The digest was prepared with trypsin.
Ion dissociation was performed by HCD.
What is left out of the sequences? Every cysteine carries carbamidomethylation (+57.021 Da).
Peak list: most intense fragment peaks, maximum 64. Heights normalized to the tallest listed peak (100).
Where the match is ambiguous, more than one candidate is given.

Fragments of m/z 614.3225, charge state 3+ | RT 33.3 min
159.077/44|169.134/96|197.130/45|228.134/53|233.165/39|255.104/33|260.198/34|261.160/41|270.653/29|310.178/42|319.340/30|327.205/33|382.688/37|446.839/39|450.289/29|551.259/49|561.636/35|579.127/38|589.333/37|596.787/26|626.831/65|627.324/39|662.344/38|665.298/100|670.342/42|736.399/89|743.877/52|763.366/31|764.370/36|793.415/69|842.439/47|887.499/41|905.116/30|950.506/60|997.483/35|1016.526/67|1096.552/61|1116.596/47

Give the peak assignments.
- 260.20: y2 +LK
- 887.50: y8
- 1016.53: y9 +E
- 626.83: y11^2+ +HV
- 670.34: y12^2+ +S
- 743.88: y13^2+ +F
- 793.42: y14^2+ +V
- 159.08: b2 +TG
- 228.13: a3

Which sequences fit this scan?
TGPVFSHVEGNIEDVLK (very high, 99%)

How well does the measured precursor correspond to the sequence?
Referenced to the computed m/z of 614.3195, the error is +4.9 ppm.